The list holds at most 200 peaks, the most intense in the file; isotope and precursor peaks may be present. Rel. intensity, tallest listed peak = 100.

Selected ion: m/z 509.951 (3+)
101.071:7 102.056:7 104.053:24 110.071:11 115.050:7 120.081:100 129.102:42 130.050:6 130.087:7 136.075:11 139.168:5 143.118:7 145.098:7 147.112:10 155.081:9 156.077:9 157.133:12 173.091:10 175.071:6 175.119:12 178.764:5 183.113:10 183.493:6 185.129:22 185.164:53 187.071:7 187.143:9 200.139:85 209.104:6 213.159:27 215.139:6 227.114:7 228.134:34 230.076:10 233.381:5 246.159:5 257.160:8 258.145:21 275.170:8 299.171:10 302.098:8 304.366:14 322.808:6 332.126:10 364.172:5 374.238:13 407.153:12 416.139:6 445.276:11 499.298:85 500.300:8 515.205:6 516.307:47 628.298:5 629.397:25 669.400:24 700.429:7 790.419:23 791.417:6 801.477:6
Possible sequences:
  VINDGEVTALAAVQK | very high, 99%
Mods: none; Elemental formula: C66H114N18O23; Share of listed intensity explained: 33%; Precursor neutral mass: 1526.831 Da; Residues whose order the peaks leave open: V1-I2, N3-E6
Annotation:
- 101.071: imm. Q
- 102.056: imm. E
- 129.102: y1-H2O
- 130.087: y1-NH3
- 147.112: y1
- 185.164: a2
- 213.159: b2
- 257.160: y2-H2O
- 258.145: y2-NH3
- 275.170: y2
- 299.171: AVQ internal
- 302.098: DGE internal
- 374.238: y3
- 416.139: NDGE internal
- 445.276: y4
- 516.307: y5
- 628.298: b6
- 629.397: y6
- 700.429: y7
- 801.477: y8

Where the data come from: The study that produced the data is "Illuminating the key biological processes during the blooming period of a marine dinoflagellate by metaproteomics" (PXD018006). Organism of origin: Prorocentrum donghaiense. Sample conditions: material: cells (field phytoplankton); setting: coastal sea, dinoflagellate bloom area; extract: tryptic peptides, high-pH reversed-phase fraction. The digestion used trypsin. Instrument = Q Exactive HF; fragmentation = HCD.